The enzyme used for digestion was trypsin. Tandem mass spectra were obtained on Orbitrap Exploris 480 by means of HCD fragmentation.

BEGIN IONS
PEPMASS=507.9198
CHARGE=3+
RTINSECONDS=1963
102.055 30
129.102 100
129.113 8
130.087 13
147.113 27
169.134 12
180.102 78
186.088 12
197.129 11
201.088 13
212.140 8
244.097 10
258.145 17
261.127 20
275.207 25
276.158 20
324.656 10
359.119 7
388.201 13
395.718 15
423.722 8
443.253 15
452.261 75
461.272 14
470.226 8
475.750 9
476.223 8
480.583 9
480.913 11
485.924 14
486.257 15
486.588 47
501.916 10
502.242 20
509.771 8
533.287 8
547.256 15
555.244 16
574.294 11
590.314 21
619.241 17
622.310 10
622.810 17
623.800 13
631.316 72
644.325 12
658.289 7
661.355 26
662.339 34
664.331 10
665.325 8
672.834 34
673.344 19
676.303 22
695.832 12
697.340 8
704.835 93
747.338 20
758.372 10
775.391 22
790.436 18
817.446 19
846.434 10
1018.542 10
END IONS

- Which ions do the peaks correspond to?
  102.055 -> Imm-E, 129.102 -> y1-18, 130.087 -> y1-17, 147.113 -> y1, 197.129 -> b2-64, 258.145 -> y2-18, 261.127 -> b2, 276.158 -> y2, 359.119 -> internal NED, 395.718 -> y6^2, 443.253 -> y7-18^2, 452.261 -> y7^2, 470.226 -> y11^3, 486.257 -> internal EDIK, 486.588 -> prec-64^3, 501.916 -> prec-18^3, 502.242 -> prec-17^3, 509.771 -> y8^2, 533.287 -> y4, 555.244 -> b5-64, 574.294 -> y9^2, 619.241 -> b5, 622.310 -> y10-18^2, 622.810 -> y10-17^2, 623.800 -> b10^2, 631.316 -> y10^2, 644.325 -> y5-18, 662.339 -> y5, 672.834 -> y11-64^2, 695.832 -> y11-18^2, 704.835 -> y11^2, 790.436 -> y6, 1018.542 -> y8

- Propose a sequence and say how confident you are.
  LM[Oxidation]NEDIKEKEEK - confident, 99%